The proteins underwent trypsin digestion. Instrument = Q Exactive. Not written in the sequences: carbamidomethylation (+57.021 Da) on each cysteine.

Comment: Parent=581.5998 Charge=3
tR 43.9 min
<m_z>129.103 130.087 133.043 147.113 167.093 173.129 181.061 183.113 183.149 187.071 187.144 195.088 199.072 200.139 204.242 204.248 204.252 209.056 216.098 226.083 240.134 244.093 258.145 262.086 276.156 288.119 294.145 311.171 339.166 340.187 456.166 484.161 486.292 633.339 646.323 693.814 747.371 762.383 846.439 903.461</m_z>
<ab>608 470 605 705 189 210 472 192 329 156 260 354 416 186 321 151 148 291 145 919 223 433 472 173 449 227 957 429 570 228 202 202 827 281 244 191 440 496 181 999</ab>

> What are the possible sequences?
ENICEGHGVTCPLEK - 0.99

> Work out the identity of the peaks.
y1-H2O 129.103
y1-NH3 130.087
immonium C(cam) 133.043
y1 147.113
GH-CO internal 167.093
EG internal 187.071
GH internal 195.088
a2 216.098
b2-H2O 226.083
b2 244.093
y2-H2O 258.145
TC internal 262.086
y2 276.156
b3-H2O 339.166
PLE internal 340.187
CEGH internal 484.161
y4 486.292
y5 646.323
y12^2+ 693.814
y6 747.371
y7 846.439
y8 903.461